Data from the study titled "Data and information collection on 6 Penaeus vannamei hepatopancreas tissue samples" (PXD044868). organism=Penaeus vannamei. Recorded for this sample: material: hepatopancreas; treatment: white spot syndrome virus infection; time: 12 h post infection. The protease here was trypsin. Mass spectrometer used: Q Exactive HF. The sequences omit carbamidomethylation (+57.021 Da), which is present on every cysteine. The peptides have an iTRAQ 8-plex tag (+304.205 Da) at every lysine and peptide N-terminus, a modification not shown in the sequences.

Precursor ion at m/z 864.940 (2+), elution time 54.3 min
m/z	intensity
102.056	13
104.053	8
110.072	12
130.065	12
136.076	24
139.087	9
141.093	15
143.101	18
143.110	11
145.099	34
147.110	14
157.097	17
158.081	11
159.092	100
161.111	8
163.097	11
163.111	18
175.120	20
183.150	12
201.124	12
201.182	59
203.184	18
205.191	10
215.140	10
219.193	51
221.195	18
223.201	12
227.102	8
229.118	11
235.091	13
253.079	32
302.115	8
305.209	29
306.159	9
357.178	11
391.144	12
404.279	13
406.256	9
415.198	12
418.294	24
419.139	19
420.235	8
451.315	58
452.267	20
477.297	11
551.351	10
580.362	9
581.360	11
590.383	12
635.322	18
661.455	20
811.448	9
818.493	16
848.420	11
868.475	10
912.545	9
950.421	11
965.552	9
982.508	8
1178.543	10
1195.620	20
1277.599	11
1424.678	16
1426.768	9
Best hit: FVLDEADEMLSR
Est. probability: 70%
Precursor neutral mass: 1727.865 Da
What each peak is:
102.056	13	E immonium
104.053	8	M immonium
110.072	12	unassigned
130.065	12	unassigned
136.076	24	unassigned
139.087	9	unassigned
141.093	15	unassigned
143.101	18	unassigned
143.110	11	unassigned
145.099	34	unassigned
147.110	14	unassigned
157.097	17	unassigned
158.081	11	unassigned
159.092	100	unassigned
161.111	8	unassigned
163.097	11	unassigned
163.111	18	unassigned
175.120	20	y1
183.150	12	unassigned
201.124	12	unassigned
201.182	59	unassigned
203.184	18	unassigned
205.191	10	unassigned
215.140	10	unassigned
219.193	51	unassigned
221.195	18	unassigned
223.201	12	unassigned
227.102	8	unassigned
229.118	11	unassigned
235.091	13	unassigned
253.079	32	unassigned
302.115	8	unassigned
305.209	29	unassigned
306.159	9	unassigned
357.178	11	unassigned
391.144	12	unassigned
404.279	13	unassigned
406.256	9	unassigned
415.198	12	unassigned
418.294	24	unassigned
419.139	19	unassigned
420.235	8	unassigned
451.315	58	unassigned
452.267	20	unassigned
477.297	11	unassigned
551.351	10	b2
580.362	9	unassigned
581.360	11	unassigned
590.383	12	unassigned
635.322	18	y5
661.455	20	unassigned
811.448	9	unassigned
818.493	16	unassigned
848.420	11	unassigned
868.475	10	unassigned
912.545	9	unassigned
950.421	11	y8
965.552	9	unassigned
982.508	8	unassigned
1178.543	10	y10
1195.620	20	unassigned
1277.599	11	y11
1424.678	16	unassigned
1426.768	9	unassigned